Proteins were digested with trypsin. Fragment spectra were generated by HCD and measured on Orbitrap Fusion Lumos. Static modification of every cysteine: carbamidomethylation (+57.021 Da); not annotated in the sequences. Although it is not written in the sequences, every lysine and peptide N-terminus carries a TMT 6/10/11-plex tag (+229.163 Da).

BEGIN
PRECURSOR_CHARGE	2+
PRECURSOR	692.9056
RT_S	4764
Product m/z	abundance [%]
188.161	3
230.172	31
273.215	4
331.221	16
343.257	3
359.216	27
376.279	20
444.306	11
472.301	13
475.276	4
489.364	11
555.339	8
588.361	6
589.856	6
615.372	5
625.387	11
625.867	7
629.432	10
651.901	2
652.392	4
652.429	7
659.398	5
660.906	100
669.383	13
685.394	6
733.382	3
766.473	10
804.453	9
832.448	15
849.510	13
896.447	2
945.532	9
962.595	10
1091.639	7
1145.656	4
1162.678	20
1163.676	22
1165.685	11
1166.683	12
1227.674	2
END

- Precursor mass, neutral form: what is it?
  Subtract 1.00728 from the m/z and multiply the result by 2: 1383.797 Da.

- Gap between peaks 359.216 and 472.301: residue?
  The distance between the peaks is 113.085, which fits the residue mass of leucine or isoleucine (L/I), 113.084.

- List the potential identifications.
  * ELM(ox)NYIK (confidence 99%)

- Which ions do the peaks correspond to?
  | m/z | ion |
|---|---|
| 230.17 | intact tag |
| 331.22 | a1 |
| 359.22 | b1 |
| 376.28 | y1 |
| 444.31 | a2 |
| 472.30 | b2 |
| 489.36 | y2 |
| 555.34 | b3-CH4SO |
| 652.43 | y3 |
| 660.91 | prec-CH4SO^2+ |
| 669.38 | b4-CH4SO |
| 733.38 | b4 |
| 766.47 | y4 |
| 832.45 | b5-CH4SO |
| 849.51 | y5-CH4SO |
| 896.45 | b5 |
| 945.53 | b6-CH4SO |
| 962.60 | y6-CH4SO |

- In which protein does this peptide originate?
  DNA gyrase subunit A (gyrA, B8FXX1), residues 209 to 215.